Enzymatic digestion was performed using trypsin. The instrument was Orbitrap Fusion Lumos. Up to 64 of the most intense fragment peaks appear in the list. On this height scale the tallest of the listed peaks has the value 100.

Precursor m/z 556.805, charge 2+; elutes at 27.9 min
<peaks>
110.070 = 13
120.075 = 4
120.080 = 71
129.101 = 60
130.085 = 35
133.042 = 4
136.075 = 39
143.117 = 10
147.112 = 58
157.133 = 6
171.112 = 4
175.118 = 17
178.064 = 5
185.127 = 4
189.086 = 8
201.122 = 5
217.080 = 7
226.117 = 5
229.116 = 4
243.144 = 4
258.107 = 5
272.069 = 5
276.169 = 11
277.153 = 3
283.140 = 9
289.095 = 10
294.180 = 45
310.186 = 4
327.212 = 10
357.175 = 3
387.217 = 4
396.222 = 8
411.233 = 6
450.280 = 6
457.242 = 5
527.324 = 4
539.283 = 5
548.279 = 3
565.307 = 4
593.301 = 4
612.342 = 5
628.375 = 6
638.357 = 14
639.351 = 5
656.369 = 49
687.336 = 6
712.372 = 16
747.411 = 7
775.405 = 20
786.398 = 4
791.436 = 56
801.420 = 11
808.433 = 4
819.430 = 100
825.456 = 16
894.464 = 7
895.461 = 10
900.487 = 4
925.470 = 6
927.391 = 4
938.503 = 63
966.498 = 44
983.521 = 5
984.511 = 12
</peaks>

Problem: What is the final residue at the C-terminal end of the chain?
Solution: The residue is lysine (K).

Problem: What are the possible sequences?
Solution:
1. GLRVETYFK: almost certain

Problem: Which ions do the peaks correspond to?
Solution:
Imm-F: 120.080
y1-H2O: 129.101
y1-NH3: 130.085
Imm-Y: 136.075
a2: 143.117
y1: 147.112
b2: 171.112
VE-CO internal: 201.122
VE internal: 229.116
y2-H2O: 276.169
y2-NH3: 277.153
y2: 294.180
b3-NH3: 310.186
b3: 327.212
y3: 457.242
a6: 628.375
b6-H2O: 638.357
b6: 656.369
y5: 687.336
y6: 786.398
a7: 791.436
b7-H2O: 801.420
b7: 819.430
y7-NH3: 925.470
a8: 938.503
b8: 966.498

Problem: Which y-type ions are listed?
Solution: y1, y2, y3, y5 and y6.

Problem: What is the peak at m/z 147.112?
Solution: Ion: y1. m/z: 147.112. Corresponds to the last residue (K), charge 1+.

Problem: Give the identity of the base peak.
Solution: m/z 819.430 = b7; the first 7 residues (GLRVETY), charge 1+.